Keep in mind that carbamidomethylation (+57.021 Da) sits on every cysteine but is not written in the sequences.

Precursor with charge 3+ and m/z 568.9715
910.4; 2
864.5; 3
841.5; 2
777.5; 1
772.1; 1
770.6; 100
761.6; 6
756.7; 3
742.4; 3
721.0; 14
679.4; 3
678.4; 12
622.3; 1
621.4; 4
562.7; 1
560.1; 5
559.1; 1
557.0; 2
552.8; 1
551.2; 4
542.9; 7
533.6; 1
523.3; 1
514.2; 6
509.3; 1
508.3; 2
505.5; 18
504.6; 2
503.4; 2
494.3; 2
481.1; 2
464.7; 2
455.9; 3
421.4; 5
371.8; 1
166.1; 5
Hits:
- CSPGIQVVSVGIKDVF (prob. 99%)
Precursor error: +0.6 ppm
Species: Homo sapiens
Precursor neutral mass: 1703.893 Da
Fragment annotation:
b15++: 770.6
b10-H2O++: 505.5
y6+: 678.4
b11++: 542.9
b10++: 514.2
b15-H2O++: 761.6
b8++: 421.4
y1+: 166.1
y5+: 621.4
y6+ isotope: 679.4
y8+: 864.5
b9-H2O++: 455.9
b7+: 742.4
b9++: 464.7
b8+: 841.5
y4+: 508.3
y7+: 777.5
y5+ isotope: 622.3

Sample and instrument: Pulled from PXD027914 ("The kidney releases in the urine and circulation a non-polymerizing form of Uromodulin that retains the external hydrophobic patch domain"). The sample derives from Homo sapiens. Recorded for this sample: method: Orbitrap Fusion Lumos, chymotrypsin digest, CID. The proteins were cleaved with chymotrypsin. Fragmentation was done with CID. Fragment m/z values are accurate only to about 0.5.